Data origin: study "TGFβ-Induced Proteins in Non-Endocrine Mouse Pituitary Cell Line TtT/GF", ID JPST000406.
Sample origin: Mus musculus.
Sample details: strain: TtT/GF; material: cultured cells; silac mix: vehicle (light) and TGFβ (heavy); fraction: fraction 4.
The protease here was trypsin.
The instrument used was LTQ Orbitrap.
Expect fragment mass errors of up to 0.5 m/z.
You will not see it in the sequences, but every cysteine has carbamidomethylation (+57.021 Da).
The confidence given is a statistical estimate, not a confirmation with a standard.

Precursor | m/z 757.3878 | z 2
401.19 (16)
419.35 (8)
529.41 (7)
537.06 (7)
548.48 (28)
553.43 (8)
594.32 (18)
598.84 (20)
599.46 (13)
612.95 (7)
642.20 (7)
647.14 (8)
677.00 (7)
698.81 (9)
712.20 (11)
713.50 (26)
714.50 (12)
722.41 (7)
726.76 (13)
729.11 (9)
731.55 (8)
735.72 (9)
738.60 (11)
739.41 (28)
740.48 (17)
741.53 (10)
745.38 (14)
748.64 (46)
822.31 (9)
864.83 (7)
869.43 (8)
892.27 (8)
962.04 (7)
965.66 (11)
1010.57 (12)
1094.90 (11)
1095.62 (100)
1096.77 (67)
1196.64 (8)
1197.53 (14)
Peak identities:
mz,ion
594.32,y5
869.43,y7
1095.62,y9
548.48,y9++
1196.64,y10
598.84,y10++
419.35,b4
401.19,b4-H2O
748.64,precursor-H2O++
1096.77,y9 M+1
Candidates, best first:
1) FGLTPEQFGENLR[Label:13C(6)] (prob. 99%)
Formula: C62[13C]6H102N18O21 | Calculated monoisotopic mass: 1512.7668 Da | Backbone bonds with an ion: 4 of 12 | Protein match: Transcription elongation factor SPT6 (Supt6h, Q62383) | Location: 539-551 | Organism: Mus musculus | Neutral mass: 1512.761 Da